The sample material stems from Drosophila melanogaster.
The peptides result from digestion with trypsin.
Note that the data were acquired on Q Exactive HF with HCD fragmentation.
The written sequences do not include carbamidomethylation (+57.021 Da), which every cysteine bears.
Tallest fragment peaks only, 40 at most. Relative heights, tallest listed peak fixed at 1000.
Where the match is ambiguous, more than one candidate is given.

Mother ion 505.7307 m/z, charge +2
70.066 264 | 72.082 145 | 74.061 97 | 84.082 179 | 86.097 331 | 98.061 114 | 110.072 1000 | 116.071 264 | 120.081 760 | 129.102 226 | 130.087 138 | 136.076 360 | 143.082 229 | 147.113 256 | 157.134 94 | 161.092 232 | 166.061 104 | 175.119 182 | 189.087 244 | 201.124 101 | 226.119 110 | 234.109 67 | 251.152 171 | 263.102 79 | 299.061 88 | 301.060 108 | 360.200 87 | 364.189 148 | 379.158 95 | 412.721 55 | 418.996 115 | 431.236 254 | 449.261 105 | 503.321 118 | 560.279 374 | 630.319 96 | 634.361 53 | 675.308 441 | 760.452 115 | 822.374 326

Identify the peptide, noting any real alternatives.
STFDEANAR [0.99]

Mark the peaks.
- imm F, 120.081
- y6, 675.308
- y5, 560.279
- y7, 822.374
- y4, 431.236
- b2, 189.087
- a2, 161.092
- y1, 175.119
- imm T, 74.061
- y3, 360.200

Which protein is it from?
Menage a trois, isoform A (metro, A1Z8G0), residues 526 to 534.

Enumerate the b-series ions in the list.
b2.

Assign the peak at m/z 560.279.
Peak m/z 560.279 -> y5: the last 5 residues (EANAR), charge 1+.